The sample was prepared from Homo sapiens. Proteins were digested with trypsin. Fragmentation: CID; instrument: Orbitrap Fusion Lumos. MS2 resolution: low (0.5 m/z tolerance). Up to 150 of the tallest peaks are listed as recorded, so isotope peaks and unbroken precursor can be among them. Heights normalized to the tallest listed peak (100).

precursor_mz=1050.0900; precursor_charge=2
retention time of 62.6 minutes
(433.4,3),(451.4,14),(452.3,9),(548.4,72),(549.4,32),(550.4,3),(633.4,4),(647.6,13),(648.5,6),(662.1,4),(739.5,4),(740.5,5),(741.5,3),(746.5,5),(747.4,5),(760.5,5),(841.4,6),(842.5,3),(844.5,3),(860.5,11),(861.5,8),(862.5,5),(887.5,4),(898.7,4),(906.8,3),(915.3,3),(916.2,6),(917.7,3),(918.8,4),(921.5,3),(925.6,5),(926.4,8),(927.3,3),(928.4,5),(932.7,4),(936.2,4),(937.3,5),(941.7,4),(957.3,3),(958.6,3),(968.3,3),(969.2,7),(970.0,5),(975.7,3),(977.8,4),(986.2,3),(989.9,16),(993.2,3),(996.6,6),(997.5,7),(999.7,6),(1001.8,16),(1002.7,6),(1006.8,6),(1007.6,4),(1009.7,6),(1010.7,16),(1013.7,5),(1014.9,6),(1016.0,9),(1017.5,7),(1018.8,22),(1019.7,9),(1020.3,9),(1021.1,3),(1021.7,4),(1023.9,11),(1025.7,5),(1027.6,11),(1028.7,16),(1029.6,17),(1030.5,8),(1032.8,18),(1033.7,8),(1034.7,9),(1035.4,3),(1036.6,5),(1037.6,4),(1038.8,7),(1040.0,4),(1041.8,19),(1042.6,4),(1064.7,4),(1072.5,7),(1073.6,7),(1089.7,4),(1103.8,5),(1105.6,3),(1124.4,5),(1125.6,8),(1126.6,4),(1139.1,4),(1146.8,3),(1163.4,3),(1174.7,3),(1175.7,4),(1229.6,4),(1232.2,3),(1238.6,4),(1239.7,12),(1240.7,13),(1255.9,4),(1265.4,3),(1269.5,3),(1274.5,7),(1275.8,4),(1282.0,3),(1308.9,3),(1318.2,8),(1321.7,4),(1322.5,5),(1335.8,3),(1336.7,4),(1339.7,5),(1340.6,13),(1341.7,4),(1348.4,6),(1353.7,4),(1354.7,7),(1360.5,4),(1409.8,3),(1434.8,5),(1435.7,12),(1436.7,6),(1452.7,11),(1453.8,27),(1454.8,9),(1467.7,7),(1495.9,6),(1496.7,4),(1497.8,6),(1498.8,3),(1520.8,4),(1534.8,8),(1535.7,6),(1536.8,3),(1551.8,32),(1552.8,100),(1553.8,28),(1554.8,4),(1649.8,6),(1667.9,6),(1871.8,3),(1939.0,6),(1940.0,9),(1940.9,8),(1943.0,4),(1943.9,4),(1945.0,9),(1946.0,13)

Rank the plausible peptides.
1) [TMTpro]-FGTEWAQNTIVPK[TMTpro] (0.99)

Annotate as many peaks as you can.
451.4 = y1, 548.4 = y2, 647.6 = y3, 760.5 = y4, 975.7 = y6, 1103.8 = y7, 1174.7 = y8, 739.5 = b4, 925.6 = b5, 996.6 = b6, 1238.6 = b8, 1339.7 = b9, 1452.7 = b10, 1551.8 = b11, 433.4 = y1-H2O, 958.6 = y6-NH3, 1321.7 = b9-H2O, 1434.8 = b10-H2O, 1435.7 = b10-NH3, 1534.8 = b11-NH3, 549.4 = y2 isotope, 648.5 = y3 isotope, 1436.7 = b10-NH3 isotope, 1535.7 = b11-NH3 isotope

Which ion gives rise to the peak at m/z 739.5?
m/z 739.5, ion b4, the first 4 residues (FGTE), charge 1+.

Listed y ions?
y1, y2, y3, y4, y6, y7 and y8.